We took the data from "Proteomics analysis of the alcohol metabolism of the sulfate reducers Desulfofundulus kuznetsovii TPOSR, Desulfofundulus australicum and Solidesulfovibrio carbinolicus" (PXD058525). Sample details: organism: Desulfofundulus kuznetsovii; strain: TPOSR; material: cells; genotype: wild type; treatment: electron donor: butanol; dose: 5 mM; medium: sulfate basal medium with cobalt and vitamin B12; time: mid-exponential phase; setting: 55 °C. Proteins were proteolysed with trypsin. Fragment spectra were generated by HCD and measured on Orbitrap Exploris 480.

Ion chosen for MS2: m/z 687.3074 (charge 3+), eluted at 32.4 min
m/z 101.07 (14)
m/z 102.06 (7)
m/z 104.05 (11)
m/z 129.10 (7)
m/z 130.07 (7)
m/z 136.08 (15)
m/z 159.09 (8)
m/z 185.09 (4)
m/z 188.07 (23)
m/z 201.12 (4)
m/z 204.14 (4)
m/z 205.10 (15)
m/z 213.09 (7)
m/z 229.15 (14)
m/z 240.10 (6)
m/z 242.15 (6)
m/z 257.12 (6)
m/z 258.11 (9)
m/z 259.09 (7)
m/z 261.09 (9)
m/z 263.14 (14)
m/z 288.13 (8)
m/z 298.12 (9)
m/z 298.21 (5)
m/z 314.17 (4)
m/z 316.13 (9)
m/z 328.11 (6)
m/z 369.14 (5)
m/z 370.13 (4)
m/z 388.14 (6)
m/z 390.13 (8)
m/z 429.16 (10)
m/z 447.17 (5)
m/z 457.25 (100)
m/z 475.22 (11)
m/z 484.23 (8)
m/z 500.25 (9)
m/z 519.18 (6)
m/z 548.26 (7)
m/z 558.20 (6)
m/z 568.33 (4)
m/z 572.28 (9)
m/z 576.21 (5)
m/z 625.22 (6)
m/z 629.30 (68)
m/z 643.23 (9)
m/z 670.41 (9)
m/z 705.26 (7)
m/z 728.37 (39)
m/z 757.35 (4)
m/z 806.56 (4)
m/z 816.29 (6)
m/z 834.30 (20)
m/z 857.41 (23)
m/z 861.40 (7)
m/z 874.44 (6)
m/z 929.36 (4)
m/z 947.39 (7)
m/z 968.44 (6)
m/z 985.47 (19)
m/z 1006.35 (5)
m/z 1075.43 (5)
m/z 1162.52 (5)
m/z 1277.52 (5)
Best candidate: EWMEEELQQEVGDPNAR, 99%
PTMs: none
Molecular formula: C86H130N24O33S
Theoretical neutral mass: 2058.8953 Da
Error: +2.5 ppm
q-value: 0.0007
Observed mass: 2058.900 Da
Cleavage: one end was not made by the enzyme
Order taken from the database: E1-W2, P14-R17
Fragment annotation: y4 (457.25) | y6 (629.30) | y7 (728.37) | y8 (857.41) | b6 (834.30) | y9 (985.47) | imm(Q) (101.07) | imm(M) (104.05) | b3-H2O (429.16) | ME internal (261.09) | y5 (572.28) | b2 (316.13) | b2-H2O (298.12) | QE internal (258.11) | y9-H2O(2+) (484.23) | imm(W) (159.09) | MEE internal (390.13) | a2 (288.13) | EE internal (259.09) | b7 (947.39) | b5 (705.26) | DP internal (213.09) | a1 (102.06) | y10-H2O(2+) (548.26) | y9-NH3 (968.44) | QE-H2O internal (240.10) | EEE internal (388.14) | MEEE internal (519.18) | b6-H2O (816.29) | b4-H2O (558.20) | QQ internal (257.12) | LQ internal (242.15) | b8 (1075.43) | b3 (447.17) | b4 (576.21) | EEE-H2O internal (370.13) | DP-CO internal (185.09) | b7-H2O (929.36)